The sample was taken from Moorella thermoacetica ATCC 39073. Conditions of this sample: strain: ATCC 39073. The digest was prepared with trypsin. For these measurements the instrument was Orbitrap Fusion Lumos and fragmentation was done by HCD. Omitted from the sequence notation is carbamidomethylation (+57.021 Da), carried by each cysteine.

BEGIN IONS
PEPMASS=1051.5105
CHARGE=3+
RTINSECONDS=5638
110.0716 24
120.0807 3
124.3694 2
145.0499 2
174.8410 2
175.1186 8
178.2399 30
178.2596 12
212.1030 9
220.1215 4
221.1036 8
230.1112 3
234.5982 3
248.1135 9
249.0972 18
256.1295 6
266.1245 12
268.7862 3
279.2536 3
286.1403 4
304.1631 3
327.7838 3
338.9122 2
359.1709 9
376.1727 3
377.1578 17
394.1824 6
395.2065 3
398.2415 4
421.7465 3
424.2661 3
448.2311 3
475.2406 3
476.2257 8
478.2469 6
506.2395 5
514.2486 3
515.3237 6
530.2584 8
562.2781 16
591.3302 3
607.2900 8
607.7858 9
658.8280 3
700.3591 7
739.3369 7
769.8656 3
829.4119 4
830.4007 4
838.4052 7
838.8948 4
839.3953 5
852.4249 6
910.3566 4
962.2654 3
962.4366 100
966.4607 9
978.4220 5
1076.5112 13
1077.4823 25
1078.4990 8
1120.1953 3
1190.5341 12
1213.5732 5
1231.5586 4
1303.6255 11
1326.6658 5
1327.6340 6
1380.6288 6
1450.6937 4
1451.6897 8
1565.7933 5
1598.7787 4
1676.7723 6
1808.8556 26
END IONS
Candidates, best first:
1. QHQVSQETGVHIPNFFLLDPTSDCNLR [very likely]
Formula: C137H210N40O44S
Precursor mass error: -1.5 ppm
Intensity explained: 58%
Observed mass: 3151.510 Da
Stretches of unproven order: Q1-H2, V4-I12, P13-F15, L18-D19, P20-D23, C24-L26
Interpreted peaks: 110.07 (imm H) | 120.08 (imm F) | 175.12 (y1) | 212.10 (int(PN)) | 248.11 (b2-H2O) | 249.10 (b2-NH3) | 266.12 (b2) | 286.14 (int(PTS)) | 359.17 (int(PNF)) | 376.17 (b3-H2O) | 377.16 (b3-NH3) | 394.18 (b3) | 475.24 (b4-H2O) | 476.23 (b4-NH3) | 506.24 (int(PNFF)) | 562.28 (y4) | 607.29 (b11-H2O++) | 607.79 (b11-NH3++) | 769.87 (b14-NH3++) | 962.44 (y8) | 978.42 (b9-NH3) | 1076.51 (b10-H2O) | 1190.53 (y10) | 1213.57 (b11-H2O) | 1303.63 (y11) | 1326.67 (b12-H2O) | 1327.63 (b12-NH3) | 1450.69 (y12) | 1808.86 (y15)